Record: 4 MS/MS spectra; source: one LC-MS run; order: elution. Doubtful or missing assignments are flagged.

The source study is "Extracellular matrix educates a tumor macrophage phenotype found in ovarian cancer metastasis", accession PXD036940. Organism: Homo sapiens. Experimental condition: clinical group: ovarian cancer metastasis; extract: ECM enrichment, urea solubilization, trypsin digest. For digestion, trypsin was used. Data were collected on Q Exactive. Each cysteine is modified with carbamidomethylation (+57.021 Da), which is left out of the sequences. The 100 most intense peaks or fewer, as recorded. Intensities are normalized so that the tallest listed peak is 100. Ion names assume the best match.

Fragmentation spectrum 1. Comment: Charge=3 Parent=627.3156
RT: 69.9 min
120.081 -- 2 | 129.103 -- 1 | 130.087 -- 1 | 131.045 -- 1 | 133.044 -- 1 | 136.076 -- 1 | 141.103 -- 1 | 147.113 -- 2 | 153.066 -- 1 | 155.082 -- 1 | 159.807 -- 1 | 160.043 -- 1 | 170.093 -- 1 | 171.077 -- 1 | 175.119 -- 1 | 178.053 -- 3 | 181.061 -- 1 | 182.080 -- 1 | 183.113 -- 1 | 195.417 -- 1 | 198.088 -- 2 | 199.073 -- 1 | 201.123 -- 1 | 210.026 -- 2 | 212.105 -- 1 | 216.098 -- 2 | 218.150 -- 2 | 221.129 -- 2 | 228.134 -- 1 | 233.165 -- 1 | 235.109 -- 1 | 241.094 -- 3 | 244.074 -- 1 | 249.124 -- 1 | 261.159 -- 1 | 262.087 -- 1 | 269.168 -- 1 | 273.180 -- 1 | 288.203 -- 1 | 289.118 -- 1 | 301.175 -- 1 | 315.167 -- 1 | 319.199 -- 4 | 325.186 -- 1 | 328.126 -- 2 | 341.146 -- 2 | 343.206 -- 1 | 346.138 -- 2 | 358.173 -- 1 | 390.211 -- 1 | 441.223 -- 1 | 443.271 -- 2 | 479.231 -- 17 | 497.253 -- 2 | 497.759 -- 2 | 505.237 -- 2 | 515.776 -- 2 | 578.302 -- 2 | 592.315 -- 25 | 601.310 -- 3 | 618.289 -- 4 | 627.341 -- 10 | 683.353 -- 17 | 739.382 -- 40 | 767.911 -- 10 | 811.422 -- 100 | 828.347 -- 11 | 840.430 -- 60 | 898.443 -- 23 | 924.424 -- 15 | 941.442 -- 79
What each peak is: 147.113 [y1 +K], 218.150 [y2 +A], 319.199 [y3 +T], 479.231 [y4 +C], 592.315 [y5 +I], 739.382 [y6 +F], 840.430 [y7 +T], 767.911 [y14^2+], 811.422 [y15^2+ +S], 131.045 [b1 +[+43.0058]-S], 346.138 [b3 +QS], 601.310 [b5 +VR], 941.442 [b9], 129.103 [y1-H2O], 130.087 [y1-NH3], 201.123 [y2-NH3], 241.094 [b2-H2O], 328.126 [b3-H2O], 924.424 [b9-NH3], 155.082 [int PG], 198.088 [int QS-H2O], 216.098 [int QS], 221.129 [int TF-CO], 233.165 [int FI-CO], 244.074 [int CT-H2O], 249.124 [int TF], 261.159 [int FI], 262.087 [int CT], 315.167 [int QSV], 341.146 [int PGAD], 120.081 [F immonium], 133.044 [C(cam) immonium]
Putative IDs:
1. [+43.0058]-SQSVRPGADVTFICTAK (90%)

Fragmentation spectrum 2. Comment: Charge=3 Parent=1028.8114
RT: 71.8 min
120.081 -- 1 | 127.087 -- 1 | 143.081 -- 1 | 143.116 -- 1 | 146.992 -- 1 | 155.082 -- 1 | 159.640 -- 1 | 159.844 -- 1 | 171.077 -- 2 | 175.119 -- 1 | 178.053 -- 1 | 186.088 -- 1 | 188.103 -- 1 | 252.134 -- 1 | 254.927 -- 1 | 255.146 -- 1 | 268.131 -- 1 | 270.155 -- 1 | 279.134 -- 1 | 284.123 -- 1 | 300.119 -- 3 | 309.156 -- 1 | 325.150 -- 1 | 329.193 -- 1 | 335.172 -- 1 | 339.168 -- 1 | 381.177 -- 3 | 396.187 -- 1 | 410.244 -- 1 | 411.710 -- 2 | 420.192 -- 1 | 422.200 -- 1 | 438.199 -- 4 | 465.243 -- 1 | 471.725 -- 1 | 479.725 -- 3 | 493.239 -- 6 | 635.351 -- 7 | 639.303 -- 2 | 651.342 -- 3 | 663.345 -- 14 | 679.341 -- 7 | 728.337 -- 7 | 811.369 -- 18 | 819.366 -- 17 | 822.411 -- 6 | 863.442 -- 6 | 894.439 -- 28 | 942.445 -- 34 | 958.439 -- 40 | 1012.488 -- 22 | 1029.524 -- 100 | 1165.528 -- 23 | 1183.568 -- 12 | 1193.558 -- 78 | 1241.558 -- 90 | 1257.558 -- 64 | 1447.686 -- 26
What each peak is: 175.119 [y1 +R], 329.193 [y3 +GP], 958.439 [y10], 479.725 [y10^2+], 1241.558 [y13 +PGE], 819.366 [y17^2+], 663.345 [b8], 1447.686 [b16], 255.146 [y2-NH3], 894.439 [y10-CH4SO], 143.116 [a2], 635.351 [a8], 252.134 [int GPP], 268.131 [int P[+15.9949]GP], 284.123 [int GEP], 300.119 [int P[+15.9949]GE], 309.156 [int GPPG], 325.150 [int GPP[+15.9949]G], 339.168 [int PGAP[+15.9949]], 396.187 [int P[+15.9949]GPQ], 422.200 [int P[+15.9949]GPPG], 493.239 [int P[+15.9949]GPPGA], 120.081 [F immonium]
Putative IDs:
1. GLP[+15.9949]GPPGAP[+15.9949]GPQGFQGPP[+15.9949]GEPGEP[+15.9949]GASGPM[+15.9949]GPR (20%)
2. GLP[+15.9949]GPPGAP[+15.9949]GPQGFQGPPGEP[+15.9949]GEP[+15.9949]GASGPM[+15.9949]GPR (10%)

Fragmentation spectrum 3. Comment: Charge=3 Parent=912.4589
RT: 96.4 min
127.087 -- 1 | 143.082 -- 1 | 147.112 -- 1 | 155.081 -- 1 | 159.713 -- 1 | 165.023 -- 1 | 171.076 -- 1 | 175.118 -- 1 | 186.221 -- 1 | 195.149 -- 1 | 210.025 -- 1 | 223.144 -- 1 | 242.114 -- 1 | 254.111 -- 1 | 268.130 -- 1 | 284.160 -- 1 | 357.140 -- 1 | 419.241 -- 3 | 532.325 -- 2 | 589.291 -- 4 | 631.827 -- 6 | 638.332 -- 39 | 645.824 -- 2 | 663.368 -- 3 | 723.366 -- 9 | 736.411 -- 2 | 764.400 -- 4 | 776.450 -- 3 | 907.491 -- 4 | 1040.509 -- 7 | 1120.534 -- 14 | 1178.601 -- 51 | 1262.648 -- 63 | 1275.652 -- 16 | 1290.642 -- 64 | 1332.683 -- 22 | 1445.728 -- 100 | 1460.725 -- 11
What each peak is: 175.118 [y1 +R], 419.241 [y3 +PF], 532.325 [y4 +L], 663.368 [y5 +M], 776.450 [y6 +L], 907.491 [y7 +M], 1178.601 [y10 +P[+15.9949]GT], 1275.652 [y11 +P], 638.332 [y11^2+], 1332.683 [y12 +G], 1445.728 [y13 +P[+15.9949]], 723.366 [y13^2+], 155.081 [b2 +GP], 268.130 [b3 +P[+15.9949]], 764.400 [b8], 1120.534 [b12], 589.291 [b13^2+ +G], 1290.642 [b14 +L], 645.824 [b14^2+], 1460.725 [b16 +P[+15.9949]G], 127.087 [a2], 736.411 [a8], 1262.648 [a14], 143.082 [int P[+15.9949]G-CO], 171.076 [int P[+15.9949]G], 242.114 [int P[+15.9949]GA], 284.160 [int P[+15.9949]GL], 357.140 [int P[+15.9949]GAD]
Putative IDs:
1. GPP[+15.9949]GRP[+15.9949]GLP[+15.9949]GADGLP[+15.9949]GPP[+15.9949]GTMLMLPFR (35%)

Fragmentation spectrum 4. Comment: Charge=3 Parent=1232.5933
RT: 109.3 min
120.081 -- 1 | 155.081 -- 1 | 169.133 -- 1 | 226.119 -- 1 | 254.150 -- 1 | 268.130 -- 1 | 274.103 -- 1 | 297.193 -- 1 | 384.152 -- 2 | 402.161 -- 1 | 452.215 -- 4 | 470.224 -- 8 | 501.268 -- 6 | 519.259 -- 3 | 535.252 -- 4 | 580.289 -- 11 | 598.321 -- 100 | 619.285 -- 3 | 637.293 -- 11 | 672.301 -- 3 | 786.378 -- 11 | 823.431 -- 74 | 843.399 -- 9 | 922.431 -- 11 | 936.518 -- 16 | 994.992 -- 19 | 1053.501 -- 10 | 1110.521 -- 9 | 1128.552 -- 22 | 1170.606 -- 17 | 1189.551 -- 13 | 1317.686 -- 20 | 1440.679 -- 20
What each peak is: 501.268 [y4], 598.321 [y5 +P], 823.431 [y7 +PQ], 936.518 [y8 +L], 1317.686 [y11 +FSF], 994.992 [y18^2+], 1128.552 [y21^2+ +P[+15.9949]PG], 274.103 [b3 +TGD], 402.161 [b5 +AG], 922.431 [b11], 1189.551 [b14 +P[+15.9949]PG], 1440.679 [b17 +PPG], 384.152 [b5-H2O], 637.293 [b8-H2O], 155.081 [int GP], 226.119 [int PQ], 254.150 [int GPV], 268.130 [int GPP[+15.9949]], 452.215 [int PPQE], 519.259 [int P[+15.9949]PGPPG], 535.252 [int PP[+15.9949]GP[+15.9949]PG], 120.081 [F immonium]
Putative IDs:
1. TGDAGPVGPP[+15.9949]GP[+15.9949]PGPPGP[+15.9949]PGPPSAGFDFSFLPQPPQEK (30%)